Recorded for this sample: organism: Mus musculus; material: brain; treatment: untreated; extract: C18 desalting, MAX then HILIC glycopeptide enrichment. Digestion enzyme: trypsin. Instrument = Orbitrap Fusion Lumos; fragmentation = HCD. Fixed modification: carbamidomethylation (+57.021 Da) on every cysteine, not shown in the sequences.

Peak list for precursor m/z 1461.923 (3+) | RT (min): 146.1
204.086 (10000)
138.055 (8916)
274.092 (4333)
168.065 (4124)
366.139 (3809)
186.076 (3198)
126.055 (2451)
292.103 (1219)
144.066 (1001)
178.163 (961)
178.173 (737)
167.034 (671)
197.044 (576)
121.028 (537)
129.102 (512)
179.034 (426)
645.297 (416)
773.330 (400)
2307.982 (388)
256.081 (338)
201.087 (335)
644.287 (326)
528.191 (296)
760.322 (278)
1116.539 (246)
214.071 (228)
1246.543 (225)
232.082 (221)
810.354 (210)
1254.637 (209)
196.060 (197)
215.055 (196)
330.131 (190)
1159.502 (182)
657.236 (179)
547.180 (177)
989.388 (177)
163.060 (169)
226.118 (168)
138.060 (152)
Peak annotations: no ion series assigned
Candidate: none found
Precursor neutral mass: 4382.747 Da